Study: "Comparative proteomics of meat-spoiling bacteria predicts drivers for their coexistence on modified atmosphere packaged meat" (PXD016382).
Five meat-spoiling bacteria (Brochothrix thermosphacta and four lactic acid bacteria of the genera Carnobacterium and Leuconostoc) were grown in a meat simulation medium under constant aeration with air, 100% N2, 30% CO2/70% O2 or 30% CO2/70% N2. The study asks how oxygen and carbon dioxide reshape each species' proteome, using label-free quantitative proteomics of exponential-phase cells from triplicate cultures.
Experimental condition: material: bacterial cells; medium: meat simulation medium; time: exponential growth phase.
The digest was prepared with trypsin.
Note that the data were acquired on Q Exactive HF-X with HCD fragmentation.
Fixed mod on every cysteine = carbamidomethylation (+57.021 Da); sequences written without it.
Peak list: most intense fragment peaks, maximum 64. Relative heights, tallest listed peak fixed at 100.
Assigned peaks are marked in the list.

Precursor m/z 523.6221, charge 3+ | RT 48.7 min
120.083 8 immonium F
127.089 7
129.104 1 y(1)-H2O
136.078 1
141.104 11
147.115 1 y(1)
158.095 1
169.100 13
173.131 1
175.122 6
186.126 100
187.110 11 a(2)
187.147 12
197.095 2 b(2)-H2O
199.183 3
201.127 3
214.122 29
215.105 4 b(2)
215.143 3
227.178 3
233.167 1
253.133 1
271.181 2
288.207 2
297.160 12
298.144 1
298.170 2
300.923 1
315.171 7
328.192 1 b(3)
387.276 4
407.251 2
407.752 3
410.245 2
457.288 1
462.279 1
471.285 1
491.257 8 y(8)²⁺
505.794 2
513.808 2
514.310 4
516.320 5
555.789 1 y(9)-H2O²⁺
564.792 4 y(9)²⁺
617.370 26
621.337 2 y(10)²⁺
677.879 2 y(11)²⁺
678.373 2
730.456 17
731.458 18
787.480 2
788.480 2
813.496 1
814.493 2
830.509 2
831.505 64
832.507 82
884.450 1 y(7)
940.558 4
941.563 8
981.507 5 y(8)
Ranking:
  DVLLFPTMRPHDK: 0.90
PTMs: none | Chemical formula: C71H113N19O19S | Monoisotopic mass: 1567.8181 Da | Share of listed intensity explained: 10%